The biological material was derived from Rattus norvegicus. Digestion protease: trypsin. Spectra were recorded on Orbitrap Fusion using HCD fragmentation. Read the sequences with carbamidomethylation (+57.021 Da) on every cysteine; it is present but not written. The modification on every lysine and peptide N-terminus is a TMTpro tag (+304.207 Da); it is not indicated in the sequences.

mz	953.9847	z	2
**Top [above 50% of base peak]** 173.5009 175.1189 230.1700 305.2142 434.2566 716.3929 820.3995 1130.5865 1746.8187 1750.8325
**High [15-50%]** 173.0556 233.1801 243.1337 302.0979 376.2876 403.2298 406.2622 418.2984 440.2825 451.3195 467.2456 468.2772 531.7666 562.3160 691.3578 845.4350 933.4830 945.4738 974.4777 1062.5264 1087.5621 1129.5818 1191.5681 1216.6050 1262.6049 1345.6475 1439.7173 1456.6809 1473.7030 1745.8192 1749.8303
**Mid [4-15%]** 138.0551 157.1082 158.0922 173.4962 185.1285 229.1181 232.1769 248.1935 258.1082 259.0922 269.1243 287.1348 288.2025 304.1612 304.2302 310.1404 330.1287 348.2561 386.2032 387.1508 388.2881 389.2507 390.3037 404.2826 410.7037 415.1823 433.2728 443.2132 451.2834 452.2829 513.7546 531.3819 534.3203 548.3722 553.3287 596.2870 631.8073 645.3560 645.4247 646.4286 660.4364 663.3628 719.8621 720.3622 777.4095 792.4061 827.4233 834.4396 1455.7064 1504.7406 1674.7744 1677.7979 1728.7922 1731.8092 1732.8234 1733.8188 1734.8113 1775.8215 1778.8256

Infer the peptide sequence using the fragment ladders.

A neutral mass of 1905.955 Da follows from the precursor at m/z 953.9847 with charge 2+.

From the C-terminus, the y series, with water plus one proton (19.018) as its origin:
y1 175.1189: +156.1011 = R
y2 304.1612: +129.0423 = E
y3 403.2298: +99.0686 = V
y5 645.3560: +242.1262 = a gap that could be E + L/I
y6 716.3929: +71.0369 = A
y7 845.4350: +129.0421 = E
y8 974.4777: +129.0427 = E
y9 1087.5621: +113.0844 = L/I
y10 1216.6050: +129.0429 = E
y11 1345.6475: +129.0425 = E
y12 1473.7030: +128.0555 = Q
Remaining mass between the last y ion and MH+: 433.26 = E with the terminal +304.21

The b-ion series, read from the N-terminus, with a start of 1.007 (one proton):
b1 434.2566: +433.2493 = E with the terminal +304.21
b2 562.3160: +128.0594 = Q
b3 691.3578: +129.0418 = E
b4 820.3995: +129.0417 = E
b5 933.4830: +113.0835 = L/I
b6 1062.5264: +129.0434 = E
b7 1191.5681: +129.0417 = E
b8 1262.6049: +71.0368 = A
b10 1504.7406: +242.1357 = a gap that could be E + L/I
What is left from the last b ion to MH+ less water: 384.21 = a gap of unknown composition

That gives EQEELEEA[242.1357]VER; these steps do not settle the rest. L = Leu or Ile.

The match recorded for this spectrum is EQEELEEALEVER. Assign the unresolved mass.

242.1357 = LE (calculated 242.127)
Its calculated mass is 1905.949 Da, and the precursor gives 1905.955.

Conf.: 99%
Ion assignments: y1-H2O = 157.1082 | y1-NH3 = 158.0922 | y1 = 175.1189 | int(AL) = 185.1285 | int(EV) = 229.1181 | int(EL) = 243.1337 | int(QE) = 258.1082 | int(EE) = 259.0922 | y2-NH3 = 287.1348 | y2 = 304.1612 | cleaved tag = 305.2142 | int(EEA) = 330.1287 | y3-NH3 = 386.2032 | int(QEE) = 387.1508 | y3 = 403.2298 | a1 = 406.2622 | b1 = 434.2566 | int(LEEA) = 443.2132 | a2 = 534.3203 | b2 = 562.3160 | y5 = 645.3560 | a3 = 663.3628 | b3 = 691.3578 | y6 = 716.3929 | a4 = 792.4061 | b4 = 820.3995 | y7-H2O = 827.4233 | y7 = 845.4350 | b5 = 933.4830 | prec-NH3^2 = 945.4738 | y8 = 974.4777 | b6 = 1062.5264 | y9 = 1087.5621 | b7 = 1191.5681 | y10 = 1216.6050 | b8 = 1262.6049 | y11 = 1345.6475 | y12-H2O = 1455.7064 | y12-NH3 = 1456.6809 | y12 = 1473.7030 | b10 = 1504.7406